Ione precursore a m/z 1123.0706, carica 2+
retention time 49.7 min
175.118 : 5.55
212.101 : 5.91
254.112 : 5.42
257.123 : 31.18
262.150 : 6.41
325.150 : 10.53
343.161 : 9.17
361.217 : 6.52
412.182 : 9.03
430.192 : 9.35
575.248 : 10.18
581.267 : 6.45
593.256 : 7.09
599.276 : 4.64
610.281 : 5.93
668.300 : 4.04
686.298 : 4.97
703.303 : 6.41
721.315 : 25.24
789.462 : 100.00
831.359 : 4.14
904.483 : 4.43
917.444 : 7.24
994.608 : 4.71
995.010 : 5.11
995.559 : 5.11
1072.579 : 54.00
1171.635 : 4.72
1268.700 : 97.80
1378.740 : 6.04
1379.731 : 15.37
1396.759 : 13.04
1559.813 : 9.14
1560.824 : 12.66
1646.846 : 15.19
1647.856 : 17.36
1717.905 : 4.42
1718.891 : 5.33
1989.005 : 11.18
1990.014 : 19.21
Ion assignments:
- y1 +R, 175.12
- y2 +S, 262.15
- y3 +V, 361.22
- y7, 789.46
- y8 +D, 904.48
- y10 +PA, 1072.58
- y11 +V, 1171.64
- y12 +P, 1268.70
- y13 +Q, 1396.76
- y14 +Y, 1559.81
- y15 +S, 1646.85
- y16 +A, 1717.91
- y19 +PSS, 1989.01
- y19^2, 995.01
- b2 +(+57.02)-AQ, 257.12
- b6, 599.28
- b7 +S, 686.30
- y13-H2O, 1378.74
- y13-NH3, 1379.73
- b6-H2O, 581.27
- b7-H2O, 668.30
- b8-H2O, 831.36
- int PSSA, 343.16
- int PSSAS, 430.19
- int PSSASY, 593.26
- y14+i, 1560.82
- y15+i, 1647.86
- y19+i, 1990.01
Proposed peptide: (+57.02)-AQPSSASYQPVPADPFAIVSR, favoured
Precursor neutral mass: 2244.127 Da

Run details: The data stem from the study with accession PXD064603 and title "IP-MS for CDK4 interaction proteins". Source species: Homo sapiens. Experimental condition: strain: HEK-293T; material: cells; genotype: Flag empty vector; treatment: anti-Flag immunoprecipitation; time: 48 h after transfection; extract: Flag M2-agarose pull-down, SDS-PAGE. The enzyme used for digestion was trypsin. Measured on Orbitrap Fusion Lumos (HCD).